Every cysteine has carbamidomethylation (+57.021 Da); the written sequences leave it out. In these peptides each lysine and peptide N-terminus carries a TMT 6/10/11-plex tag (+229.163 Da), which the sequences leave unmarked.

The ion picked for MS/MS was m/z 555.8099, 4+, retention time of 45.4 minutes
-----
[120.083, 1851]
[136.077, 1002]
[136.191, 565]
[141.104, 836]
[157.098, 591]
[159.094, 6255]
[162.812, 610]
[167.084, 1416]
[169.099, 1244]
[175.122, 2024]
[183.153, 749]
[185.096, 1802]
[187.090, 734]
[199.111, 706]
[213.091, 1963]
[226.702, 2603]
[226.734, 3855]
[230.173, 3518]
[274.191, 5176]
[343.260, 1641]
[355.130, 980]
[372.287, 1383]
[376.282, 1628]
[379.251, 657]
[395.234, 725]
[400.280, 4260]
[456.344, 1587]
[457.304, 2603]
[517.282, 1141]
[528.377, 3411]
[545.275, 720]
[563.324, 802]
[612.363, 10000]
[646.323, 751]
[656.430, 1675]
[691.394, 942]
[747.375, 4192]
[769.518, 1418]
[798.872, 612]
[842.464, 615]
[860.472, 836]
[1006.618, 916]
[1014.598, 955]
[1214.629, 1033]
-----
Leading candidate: GLPDPPSLPAWLTEQDVR
Probability: 0.99
Modified residues: only the fixed ones | Formula: C98[13C]4H159N24[15N]O30 | Error: +14.2 ppm | Share of listed intensity explained: 59% | Backbone bonds with an ion: 8 of 17 | Precursor neutral mass: 2219.210 Da
Labelled peaks: 141.104 (internal-PA-CO), 157.098 (internal-PS-CO), 159.094 (Imm-W), 167.084 (internal-PS-H2O), 169.099 (internal-PA), 175.122 (y_1), 185.096 (internal-PS), 213.091 (internal-PD), 230.173 (tag ion), 274.191 (y_2), 372.287 (a_2), 395.234 (internal-PPSL), 400.280 (b_2), 517.282 (y_4), 563.324 (internal-PPSLPA), 612.363 (b_4), 646.323 (y_5), 747.375 (y_6), 1214.629 (y_10)

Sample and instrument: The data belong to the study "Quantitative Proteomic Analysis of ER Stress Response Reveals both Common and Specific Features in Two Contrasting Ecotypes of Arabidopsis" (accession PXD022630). In terms of species, the sample is from Arabidopsis thaliana. Recorded for this sample: material: whole seedlings. Enzyme used for proteolysis: trypsin. Setup: Q Exactive, HCD.